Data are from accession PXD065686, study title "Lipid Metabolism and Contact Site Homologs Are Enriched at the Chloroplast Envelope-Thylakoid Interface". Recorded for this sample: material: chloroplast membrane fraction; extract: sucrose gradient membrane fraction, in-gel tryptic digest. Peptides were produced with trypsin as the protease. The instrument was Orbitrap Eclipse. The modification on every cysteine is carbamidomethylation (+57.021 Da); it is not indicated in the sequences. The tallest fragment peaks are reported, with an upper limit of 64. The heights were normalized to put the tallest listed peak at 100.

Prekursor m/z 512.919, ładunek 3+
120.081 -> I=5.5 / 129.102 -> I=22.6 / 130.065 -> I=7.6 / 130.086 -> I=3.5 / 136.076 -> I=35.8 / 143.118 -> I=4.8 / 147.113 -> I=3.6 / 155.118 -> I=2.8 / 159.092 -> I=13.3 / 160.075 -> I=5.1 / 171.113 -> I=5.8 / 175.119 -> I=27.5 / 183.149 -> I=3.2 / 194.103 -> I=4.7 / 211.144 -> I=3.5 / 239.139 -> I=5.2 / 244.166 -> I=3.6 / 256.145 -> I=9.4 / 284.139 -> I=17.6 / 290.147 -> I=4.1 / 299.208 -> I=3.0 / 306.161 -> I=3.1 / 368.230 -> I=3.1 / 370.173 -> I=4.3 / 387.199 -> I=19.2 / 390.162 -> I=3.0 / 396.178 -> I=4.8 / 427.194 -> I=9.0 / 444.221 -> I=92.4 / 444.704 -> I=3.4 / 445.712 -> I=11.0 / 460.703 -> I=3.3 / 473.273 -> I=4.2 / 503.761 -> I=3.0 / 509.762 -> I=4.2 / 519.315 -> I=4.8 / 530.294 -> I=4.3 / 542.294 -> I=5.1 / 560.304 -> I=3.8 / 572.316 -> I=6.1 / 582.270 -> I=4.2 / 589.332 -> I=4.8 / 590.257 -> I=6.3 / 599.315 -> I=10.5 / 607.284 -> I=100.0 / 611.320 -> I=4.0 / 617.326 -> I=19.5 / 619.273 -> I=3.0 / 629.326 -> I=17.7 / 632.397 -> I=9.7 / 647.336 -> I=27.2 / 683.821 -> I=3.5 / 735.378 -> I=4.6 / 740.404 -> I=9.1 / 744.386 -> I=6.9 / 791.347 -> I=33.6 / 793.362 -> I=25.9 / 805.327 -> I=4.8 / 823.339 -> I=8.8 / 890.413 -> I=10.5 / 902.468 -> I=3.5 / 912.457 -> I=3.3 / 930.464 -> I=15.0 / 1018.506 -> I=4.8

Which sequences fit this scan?
KVASSSSPWYGPDR
How sure: firm

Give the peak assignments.
136.076 [imm. Y], 143.118 [int(VA-CO)], 159.092 [imm. W], 171.113 [int(VA)], 175.119 [y1], 194.103 [y3++], 211.144 [b2-NH3], 256.145 [int(PW-CO)], 284.139 [int(PW)], 290.147 [y2], 299.208 [b3], 368.230 [b4-H2O], 370.173 [y3-NH3], 387.199 [y3], 427.194 [y4-NH3], 444.221 [y4], 445.712 [y7++], 473.273 [b5], 542.294 [b6-H2O], 560.304 [b6], 590.257 [y5-NH3], 607.284 [y5], 629.326 [b7-H2O], 647.336 [b7], 744.386 [b8], 793.362 [y6], 890.413 [y7], 902.468 [a9], 912.457 [b9-H2O], 930.464 [b9]

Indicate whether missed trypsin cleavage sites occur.
Count: 1. Location: after K1.

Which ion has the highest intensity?
m/z 607.284 is identified as y5, representing the last 5 residues (YGPDR), charge 1+.

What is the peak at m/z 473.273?
m/z 473.273 = b5; the first 5 residues (KVASS), charge 1+.